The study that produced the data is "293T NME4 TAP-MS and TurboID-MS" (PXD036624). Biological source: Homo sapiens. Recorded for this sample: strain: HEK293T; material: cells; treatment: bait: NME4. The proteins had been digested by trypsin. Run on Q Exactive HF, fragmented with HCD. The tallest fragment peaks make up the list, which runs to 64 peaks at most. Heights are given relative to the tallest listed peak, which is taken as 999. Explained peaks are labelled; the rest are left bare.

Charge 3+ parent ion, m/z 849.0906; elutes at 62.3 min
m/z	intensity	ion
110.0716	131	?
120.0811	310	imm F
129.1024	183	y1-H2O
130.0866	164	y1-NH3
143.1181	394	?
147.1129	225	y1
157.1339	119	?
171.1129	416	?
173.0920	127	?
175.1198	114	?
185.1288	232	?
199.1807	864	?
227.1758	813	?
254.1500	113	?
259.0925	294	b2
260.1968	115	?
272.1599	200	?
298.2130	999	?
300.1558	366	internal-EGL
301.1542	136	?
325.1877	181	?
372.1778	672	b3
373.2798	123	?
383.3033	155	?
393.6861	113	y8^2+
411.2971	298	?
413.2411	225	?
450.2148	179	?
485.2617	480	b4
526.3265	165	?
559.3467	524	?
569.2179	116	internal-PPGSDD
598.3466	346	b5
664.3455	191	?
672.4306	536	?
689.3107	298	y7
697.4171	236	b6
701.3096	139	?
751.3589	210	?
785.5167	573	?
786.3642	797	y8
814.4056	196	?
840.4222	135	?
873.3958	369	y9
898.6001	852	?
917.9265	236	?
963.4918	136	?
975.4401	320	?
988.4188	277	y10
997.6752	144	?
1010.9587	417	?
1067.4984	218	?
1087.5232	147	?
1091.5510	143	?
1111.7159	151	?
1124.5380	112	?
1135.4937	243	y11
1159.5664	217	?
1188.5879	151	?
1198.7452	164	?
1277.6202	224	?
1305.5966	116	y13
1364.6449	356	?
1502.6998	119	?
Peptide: (+42.01)-TDLLIVLSDVEGLFDSPPGSDDAK
Posterior probability: 0.85
Chemical formula: C112H177N25O42; Theoretical neutral mass: 2544.2483 Da; Precursor mass error: +0.7 ppm; Bond coverage: 12 of 23; From protein: Delta-1-pyrroline-5-carboxylate synthase (ALDH18A1, P54886); Location: 259-282; Taxon: Homo sapiens; Measured neutral mass: 2544.250 Da